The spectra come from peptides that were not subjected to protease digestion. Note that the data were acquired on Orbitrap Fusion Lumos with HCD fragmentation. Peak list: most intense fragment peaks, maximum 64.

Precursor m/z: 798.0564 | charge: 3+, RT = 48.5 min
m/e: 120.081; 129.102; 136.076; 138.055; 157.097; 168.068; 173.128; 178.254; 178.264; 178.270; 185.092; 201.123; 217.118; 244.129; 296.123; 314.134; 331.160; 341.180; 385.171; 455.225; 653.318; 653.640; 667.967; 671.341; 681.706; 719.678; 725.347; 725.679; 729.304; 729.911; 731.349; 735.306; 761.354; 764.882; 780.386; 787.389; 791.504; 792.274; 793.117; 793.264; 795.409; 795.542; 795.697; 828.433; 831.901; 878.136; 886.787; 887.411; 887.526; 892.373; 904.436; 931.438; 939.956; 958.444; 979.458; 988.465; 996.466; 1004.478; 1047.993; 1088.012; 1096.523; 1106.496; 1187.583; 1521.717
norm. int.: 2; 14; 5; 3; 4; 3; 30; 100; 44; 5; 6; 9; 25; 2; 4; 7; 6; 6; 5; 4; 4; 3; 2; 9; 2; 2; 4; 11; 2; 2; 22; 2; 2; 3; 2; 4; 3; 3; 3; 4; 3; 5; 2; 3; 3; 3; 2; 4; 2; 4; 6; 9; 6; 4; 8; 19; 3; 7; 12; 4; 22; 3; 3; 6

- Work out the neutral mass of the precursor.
  Neutral mass = 3 × (m/z − 1.00728) = 2391.147 Da.

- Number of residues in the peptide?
  Peptide length = 22 residues.

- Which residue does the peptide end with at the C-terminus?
  That is threonine (T).

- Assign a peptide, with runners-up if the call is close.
  - SLPSEASEQYLTKASEPDKNPT | 99%

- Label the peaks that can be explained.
  136.076 imm Y, 173.128 a2+, 201.123 b2+, 217.118 y2+, 314.134 y3-NH3+, 331.160 y3+, 341.180 int PDK, 385.171 int PSEA, 455.225 int PDKN, 653.318 y6-H2O+, 671.341 y6+, 731.349 y20+++, 787.389 y14-H2O++, 887.411 y8+, 904.436 y16++, 931.438 y17-NH3++, 939.956 y17++, 958.444 y9+, 1004.478 y18++, 1047.993 y19++, 1088.012 y20-NH3++, 1096.523 y20++, 1187.583 y11+